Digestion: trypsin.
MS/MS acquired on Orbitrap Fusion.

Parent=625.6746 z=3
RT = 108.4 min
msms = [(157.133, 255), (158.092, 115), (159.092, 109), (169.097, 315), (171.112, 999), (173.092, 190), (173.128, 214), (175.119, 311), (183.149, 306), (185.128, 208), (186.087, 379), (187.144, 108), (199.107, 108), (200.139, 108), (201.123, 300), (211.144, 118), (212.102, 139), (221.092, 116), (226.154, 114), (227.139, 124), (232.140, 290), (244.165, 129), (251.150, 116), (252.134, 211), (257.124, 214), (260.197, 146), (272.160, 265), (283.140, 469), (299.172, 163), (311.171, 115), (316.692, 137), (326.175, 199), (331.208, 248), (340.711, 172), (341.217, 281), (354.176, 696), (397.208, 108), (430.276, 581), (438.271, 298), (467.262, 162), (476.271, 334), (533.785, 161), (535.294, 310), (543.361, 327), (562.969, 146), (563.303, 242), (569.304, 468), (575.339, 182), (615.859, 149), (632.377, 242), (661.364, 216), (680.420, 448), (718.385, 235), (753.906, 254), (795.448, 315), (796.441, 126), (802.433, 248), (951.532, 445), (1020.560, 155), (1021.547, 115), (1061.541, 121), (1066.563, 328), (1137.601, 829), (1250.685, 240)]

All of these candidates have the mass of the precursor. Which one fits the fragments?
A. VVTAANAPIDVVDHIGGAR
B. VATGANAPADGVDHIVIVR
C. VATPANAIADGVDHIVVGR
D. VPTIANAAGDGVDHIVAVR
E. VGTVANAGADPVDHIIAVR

Chosen: C (VATPANAIADGVDHIVVGR). Matched b and y ions by option: 1 for A, 4 for B, 21 for C, 5 for D and 1 for E.

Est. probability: 0.99
Peak identities: 157.13: int AI-CO, 158.09: y_1-NH3, 169.10: int PA, 171.11: b_2, 173.09: int AT, 175.12: y_1, 185.13: int AI, 186.09: int AN, 199.11: int TP, 232.14: y_2, 244.17: a_3, 251.15: int HI, 257.12: int ANA, 272.16: b_3, 283.14: int PAN, 299.17: int NAI, 331.21: y_3, 340.71: y_6++, 354.18: int PANA, 430.28: y_4, 467.26: y_9-H2O++, 476.27: y_9++, 533.79: y_10++, 543.36: y_5, 569.30: y_11++, 661.36: y_13++, 680.42: y_6, 718.39: y_14++, 753.91: y_15++, 795.45: y_7, 802.43: y_16++, 951.53: y_9, 1066.56: y_10, 1137.60: y_11, 1250.69: y_12